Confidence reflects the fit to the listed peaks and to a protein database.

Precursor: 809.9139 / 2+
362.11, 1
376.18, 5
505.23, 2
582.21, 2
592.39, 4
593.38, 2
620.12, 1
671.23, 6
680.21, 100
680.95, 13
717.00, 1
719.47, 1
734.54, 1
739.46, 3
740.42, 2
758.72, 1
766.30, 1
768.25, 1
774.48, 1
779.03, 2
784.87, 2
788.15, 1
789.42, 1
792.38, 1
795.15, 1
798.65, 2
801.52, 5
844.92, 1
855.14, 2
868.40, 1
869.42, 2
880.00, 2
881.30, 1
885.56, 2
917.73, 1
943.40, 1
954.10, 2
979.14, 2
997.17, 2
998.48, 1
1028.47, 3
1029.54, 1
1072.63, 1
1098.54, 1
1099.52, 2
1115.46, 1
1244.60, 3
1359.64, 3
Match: FIPYTEEFSEK[TMT6plex] (confidence 99%)
Mods: a TMT 6/10/11-plex tag on K11 | Intensity explained: 59% | Backbone bonds with an ion: 5 of 10 | Protein match: SEC23-interacting protein (SEC23IP, Q9Y6Y8) | Residues: 355-365 | Observed mass: 1617.813 Da
Peak annotations: 376.18 = y1; 505.23 = y2; 592.39 = y3; 739.46 = y4; 680.21 = y9++; 1244.60 = y8-NH3; 593.38 = y3 isotope

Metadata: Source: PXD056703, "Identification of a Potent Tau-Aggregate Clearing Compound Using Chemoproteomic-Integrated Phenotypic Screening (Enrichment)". Sample species: Homo sapiens. Sample conditions: strain: SH-SY5Y; material: cell lysate; extract: streptavidin enrichment of probe-labelled proteins. The protease here was trypsin. Instrument: Orbitrap Fusion Lumos, CID. Low-resolution MS/MS; allow 0.5 m/z on fragment masses.